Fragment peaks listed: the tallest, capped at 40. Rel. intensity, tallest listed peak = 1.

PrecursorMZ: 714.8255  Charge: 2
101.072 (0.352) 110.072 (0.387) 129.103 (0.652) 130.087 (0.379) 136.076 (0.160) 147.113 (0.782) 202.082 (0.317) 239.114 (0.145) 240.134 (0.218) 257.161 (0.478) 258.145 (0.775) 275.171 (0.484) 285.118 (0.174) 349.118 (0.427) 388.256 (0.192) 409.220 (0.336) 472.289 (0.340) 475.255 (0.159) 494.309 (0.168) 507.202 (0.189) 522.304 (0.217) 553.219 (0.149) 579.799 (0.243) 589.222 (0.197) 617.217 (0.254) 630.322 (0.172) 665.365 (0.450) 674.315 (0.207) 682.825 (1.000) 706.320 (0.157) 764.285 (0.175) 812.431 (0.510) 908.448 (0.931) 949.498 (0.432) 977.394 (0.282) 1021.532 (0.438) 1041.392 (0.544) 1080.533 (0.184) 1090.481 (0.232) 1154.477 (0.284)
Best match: SNM[Oxidation]MHFGGYIQK [very strong]
Elemental formula: C62H93N17O18S2
Calculated mass: 1427.6326 Da
Matched intensity: 72%
Backbone bonds with an ion: 8 of 11
Protein: Troponin T, cardiac muscle (TNNT2, P45379)
Position in protein: 189-200
Species: Homo sapiens
Cleavage: one end was not made by the enzyme
Fragment ions: {"147.113": "y1", "275.171": "y2", "388.256": "y3", "665.365": "y6", "812.431": "y7", "949.498": "y8", "1080.533": "y9", "202.082": "b2", "349.118": "b3", "617.217": "b5", "764.285": "b6", "1041.392": "b9", "1154.477": "b10", "129.103": "y1-H2O", "130.087": "y1-NH3", "257.161": "y2-H2O", "258.145": "y2-NH3", "285.118": "b3-CH4SO", "553.219": "b5-CH4SO", "977.394": "b9-CH4SO", "1090.481": "b10-CH4SO", "589.222": "a5", "682.825": "precursor-CH4SO++", "101.072": "imm Q", "110.072": "imm H", "136.076": "imm Y"}

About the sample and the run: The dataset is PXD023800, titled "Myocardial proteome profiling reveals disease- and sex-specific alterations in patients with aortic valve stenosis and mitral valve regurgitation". Source organism: Homo sapiens. Sample details: run type: pooled QC; method: Q Exactive HF-X, label-free data-dependent acquisition, unfractionated. The sample was digested using trypsin. The fragments were produced by HCD.